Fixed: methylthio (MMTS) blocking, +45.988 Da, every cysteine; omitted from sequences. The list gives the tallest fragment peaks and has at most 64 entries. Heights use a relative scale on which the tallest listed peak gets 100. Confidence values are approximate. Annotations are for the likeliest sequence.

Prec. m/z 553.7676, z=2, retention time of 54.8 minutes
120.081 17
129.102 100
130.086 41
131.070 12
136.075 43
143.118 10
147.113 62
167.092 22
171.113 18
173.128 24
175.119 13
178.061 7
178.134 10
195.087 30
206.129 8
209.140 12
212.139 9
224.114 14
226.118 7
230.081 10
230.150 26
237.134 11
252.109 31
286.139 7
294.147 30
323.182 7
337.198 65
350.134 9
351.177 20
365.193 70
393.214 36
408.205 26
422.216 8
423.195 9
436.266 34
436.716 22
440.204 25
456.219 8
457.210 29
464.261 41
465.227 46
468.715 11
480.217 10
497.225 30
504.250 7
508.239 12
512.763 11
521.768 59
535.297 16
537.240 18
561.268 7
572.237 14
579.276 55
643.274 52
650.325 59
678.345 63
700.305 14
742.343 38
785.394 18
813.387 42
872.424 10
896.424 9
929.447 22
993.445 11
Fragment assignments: {"y1": 147.113, "y2": 294.147, "y3": 457.210, "y4": 572.237, "y5": 643.274, "y6": 742.343, "y7^2": 440.204, "y8^2": 468.715, "y9": 993.445, "y9^2": 497.225, "b2": 171.113, "b4": 365.193, "b5": 464.261, "b6": 535.297, "b7": 650.325, "b8": 813.387, "y1-H2O": 129.102, "y1-NH3": 130.086, "y2-CH4SO": 230.150, "y3-CH4SO": 393.214, "y4-CH4SO": 508.239, "y5-CH4SO": 579.276, "y6-CH4SO": 678.345, "y7-CH4SO^2": 408.205, "y8-CH4SO": 872.424, "y8-CH4SO^2": 436.716, "y9-CH4SO": 929.447, "y9-CH4SO^2": 465.227, "b9-CH4SO": 896.424, "a2": 143.118, "a4": 337.198, "a5": 436.266, "a8": 785.394, "parent-CH4SO^2": 521.768, "internal GGH": 252.109, "internal VAD": 286.139, "internal ADY": 350.134, "internal GGHV": 351.177, "internal HVAD": 423.195, "immonium Y": 136.075}
Putative peptide: LGGHVADYM[+15.9949]K
Estimated confidence: 0.99
Mods: oxidation on M9
Chemical formula: C48H75N13O15S
Monoisotopic mass: 1105.5226 Da
Error: -1.8 ppm
Explained intensity: 82%
Backbone bonds with an ion: 9 of 9
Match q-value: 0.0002
Termini: one end was not made by the enzyme
Order taken from the database: none

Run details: The sample was sourced from Marchantia polymorpha. Peptides were produced with trypsin as the protease. Tandem mass spectra were obtained on Orbitrap Exploris 480 by means of HCD fragmentation.